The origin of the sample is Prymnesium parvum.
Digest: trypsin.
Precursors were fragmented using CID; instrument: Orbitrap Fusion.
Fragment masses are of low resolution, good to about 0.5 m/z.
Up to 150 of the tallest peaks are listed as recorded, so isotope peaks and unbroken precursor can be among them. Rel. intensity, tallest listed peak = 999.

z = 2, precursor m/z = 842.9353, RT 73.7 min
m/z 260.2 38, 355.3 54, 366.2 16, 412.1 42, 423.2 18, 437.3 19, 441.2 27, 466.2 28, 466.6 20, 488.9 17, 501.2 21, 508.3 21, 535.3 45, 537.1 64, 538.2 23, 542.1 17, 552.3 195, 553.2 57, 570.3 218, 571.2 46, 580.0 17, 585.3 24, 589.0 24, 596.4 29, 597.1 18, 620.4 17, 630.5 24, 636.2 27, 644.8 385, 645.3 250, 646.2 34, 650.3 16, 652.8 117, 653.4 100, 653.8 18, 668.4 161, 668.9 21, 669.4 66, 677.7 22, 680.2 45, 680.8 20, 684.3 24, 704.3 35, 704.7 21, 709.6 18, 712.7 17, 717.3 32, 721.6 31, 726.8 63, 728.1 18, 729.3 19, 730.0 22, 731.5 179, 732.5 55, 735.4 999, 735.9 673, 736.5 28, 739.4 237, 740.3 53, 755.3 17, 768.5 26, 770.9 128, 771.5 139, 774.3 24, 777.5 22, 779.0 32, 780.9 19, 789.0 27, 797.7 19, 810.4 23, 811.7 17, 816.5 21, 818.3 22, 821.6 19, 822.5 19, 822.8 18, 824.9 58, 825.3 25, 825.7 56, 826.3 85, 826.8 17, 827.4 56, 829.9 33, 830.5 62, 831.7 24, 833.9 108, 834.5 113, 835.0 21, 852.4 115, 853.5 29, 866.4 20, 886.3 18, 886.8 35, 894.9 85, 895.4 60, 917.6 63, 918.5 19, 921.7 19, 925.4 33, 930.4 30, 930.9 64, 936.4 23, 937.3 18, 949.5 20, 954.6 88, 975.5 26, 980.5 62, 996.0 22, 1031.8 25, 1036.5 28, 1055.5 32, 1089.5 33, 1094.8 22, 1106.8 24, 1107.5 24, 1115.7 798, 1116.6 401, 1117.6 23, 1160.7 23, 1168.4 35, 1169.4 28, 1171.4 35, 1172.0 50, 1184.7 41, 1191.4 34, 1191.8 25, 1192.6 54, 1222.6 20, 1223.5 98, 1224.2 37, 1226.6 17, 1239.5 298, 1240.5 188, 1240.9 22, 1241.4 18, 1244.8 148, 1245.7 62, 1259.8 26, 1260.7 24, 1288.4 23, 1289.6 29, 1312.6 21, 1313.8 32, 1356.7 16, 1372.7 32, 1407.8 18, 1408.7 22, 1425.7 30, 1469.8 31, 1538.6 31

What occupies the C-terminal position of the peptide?
Lysine, i.e. K.

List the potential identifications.
* GSAPQEPTSVTEQILK | almost certain

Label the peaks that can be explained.
y5 630.5; y6 731.5; y7 830.5; y8 917.6; y10 1115.7; y11 1244.8; y12 1372.7; y13 1469.8; y13 2+ 735.4; y14 2+ 770.9; b5 441.2; b6 570.3; b8 768.5; b10 954.6; b11 1055.5; b12 1184.7; b13 1312.6; b14 1425.7; b6-H2O 552.3; b10-H2O 936.4; b14-NH3 1408.7; p-H2O 2+ 833.9; b6-H2O isotope 553.2; b6 isotope 571.2; y6 isotope 732.5; y7 isotope 831.7; y8 isotope 918.5; y10 isotope 1116.6; y11 isotope 1245.7

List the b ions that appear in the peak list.
b5, b6, b8, b10, b11, b12, b13 and b14.